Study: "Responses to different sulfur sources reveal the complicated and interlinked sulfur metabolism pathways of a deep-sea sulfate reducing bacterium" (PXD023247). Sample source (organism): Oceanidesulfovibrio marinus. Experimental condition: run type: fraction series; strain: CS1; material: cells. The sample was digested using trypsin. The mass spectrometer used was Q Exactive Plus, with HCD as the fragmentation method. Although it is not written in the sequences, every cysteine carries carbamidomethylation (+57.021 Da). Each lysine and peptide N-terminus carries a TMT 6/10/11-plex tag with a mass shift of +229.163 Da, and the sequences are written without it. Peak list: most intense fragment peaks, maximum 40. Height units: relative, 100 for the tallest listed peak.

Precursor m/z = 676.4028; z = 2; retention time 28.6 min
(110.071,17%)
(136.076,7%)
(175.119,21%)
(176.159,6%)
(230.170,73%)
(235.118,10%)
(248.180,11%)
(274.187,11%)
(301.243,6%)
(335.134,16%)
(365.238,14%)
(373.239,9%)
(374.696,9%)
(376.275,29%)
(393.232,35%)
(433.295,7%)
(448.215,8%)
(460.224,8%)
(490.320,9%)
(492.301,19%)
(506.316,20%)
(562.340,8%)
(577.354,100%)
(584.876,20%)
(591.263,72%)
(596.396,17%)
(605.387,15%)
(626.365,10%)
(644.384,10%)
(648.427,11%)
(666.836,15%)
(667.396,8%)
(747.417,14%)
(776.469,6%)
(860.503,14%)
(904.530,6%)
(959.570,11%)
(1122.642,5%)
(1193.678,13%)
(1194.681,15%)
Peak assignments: cleaved tag = 230.17 | b1 = 393.23 | y1 = 376.28 | b2 = 492.30 | b3 = 605.39 | y6 = 860.50 | a1 = 365.24 | y5 = 747.42 | y7 = 959.57 | y2 = 490.32 | precursor-H2O²⁺ = 667.40 | immonium Y = 136.08
Match: YVLAGENK
Confidence in the match: 0.99
Mass error: -0.2 ppm; Matched intensity: 35%; Cleavages seen: 5 of 7; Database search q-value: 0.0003; Protein: Enolase (eno, A0A6P1ZJP1); Residues: 254-261; Protein's organism: Oceanidesulfovibrio marinus; Precursor neutral mass: 1350.791 Da; Order not fixed by the main ion series: A4-E6